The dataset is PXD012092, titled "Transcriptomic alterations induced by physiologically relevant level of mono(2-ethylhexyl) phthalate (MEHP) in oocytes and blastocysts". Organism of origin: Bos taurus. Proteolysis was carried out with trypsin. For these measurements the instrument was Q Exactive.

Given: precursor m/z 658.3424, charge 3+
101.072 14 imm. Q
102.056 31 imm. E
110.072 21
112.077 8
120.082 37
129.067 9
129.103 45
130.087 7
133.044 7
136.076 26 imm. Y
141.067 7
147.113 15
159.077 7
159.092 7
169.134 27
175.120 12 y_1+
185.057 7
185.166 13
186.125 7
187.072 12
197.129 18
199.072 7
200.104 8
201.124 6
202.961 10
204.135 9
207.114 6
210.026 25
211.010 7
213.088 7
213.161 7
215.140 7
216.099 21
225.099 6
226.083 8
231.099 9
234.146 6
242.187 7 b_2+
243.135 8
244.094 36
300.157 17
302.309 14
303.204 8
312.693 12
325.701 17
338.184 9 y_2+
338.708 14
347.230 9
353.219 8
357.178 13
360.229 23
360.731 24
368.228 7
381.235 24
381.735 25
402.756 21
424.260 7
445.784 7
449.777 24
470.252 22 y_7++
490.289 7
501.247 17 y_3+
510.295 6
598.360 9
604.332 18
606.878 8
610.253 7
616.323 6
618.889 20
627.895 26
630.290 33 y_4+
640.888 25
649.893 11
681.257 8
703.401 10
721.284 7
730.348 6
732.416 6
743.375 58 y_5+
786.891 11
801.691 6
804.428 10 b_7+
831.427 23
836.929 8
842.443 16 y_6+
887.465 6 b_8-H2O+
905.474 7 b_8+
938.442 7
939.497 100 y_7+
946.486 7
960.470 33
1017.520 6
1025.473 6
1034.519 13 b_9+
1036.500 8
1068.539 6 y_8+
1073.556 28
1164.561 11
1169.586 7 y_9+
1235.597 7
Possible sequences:
  LKAYEAQTEPVLEYYR - 99%
Formula: C91H137N21O28; Calculated monoisotopic mass: 1971.9942 Da; Error: +5.7 ppm; Share of listed intensity explained: 27%; Protein match: GTP:AMP phosphotransferase AK3, mitochondrial (AK3, P08760); Position in protein: 173-188; Species: Bos taurus; Measured neutral mass: 1972.005 Da